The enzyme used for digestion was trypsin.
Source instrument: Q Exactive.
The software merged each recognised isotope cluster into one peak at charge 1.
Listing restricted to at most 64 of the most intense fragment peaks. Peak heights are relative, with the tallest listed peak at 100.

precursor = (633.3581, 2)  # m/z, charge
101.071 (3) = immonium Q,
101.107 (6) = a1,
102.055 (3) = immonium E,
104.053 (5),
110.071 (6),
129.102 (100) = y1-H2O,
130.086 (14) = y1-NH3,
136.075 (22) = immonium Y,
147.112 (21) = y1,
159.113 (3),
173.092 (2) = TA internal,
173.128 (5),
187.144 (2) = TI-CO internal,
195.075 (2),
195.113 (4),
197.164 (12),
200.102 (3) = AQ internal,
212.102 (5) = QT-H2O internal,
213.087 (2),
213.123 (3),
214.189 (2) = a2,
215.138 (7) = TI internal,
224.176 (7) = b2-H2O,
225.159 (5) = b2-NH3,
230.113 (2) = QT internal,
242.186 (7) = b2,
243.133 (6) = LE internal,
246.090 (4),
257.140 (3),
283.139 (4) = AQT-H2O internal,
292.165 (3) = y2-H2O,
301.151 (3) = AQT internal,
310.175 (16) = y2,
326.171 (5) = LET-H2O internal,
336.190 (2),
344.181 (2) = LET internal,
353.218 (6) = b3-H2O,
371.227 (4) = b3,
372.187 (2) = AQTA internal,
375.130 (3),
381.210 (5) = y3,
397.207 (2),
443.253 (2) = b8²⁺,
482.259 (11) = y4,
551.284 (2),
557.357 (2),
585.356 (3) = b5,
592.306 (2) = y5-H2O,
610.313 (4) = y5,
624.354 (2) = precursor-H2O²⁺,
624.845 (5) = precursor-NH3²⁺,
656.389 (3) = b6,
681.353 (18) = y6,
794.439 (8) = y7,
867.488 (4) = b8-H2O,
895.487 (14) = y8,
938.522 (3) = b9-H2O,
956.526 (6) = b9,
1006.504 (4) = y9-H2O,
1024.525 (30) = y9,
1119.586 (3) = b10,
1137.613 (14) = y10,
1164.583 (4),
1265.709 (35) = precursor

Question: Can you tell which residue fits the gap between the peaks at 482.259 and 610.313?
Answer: Spacing 128.054 -> glutamine (Q), residue mass 128.059.

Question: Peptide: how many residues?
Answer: Length: 11 residues.

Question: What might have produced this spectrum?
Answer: KLETIAQTAYK (prob. 0.99)

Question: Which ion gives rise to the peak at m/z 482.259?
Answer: The identity of the m/z 482.259 peak is y4: the last 4 residues (TAYK), charge 1+.

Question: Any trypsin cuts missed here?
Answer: No cut occurred after K1, so the count is 1.

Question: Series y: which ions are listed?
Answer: y1, y2, y3, y4, y5, y6, y7, y8, y9 and y10.

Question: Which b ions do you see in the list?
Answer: b2, b3, b5, b6, b8, b9 and b10.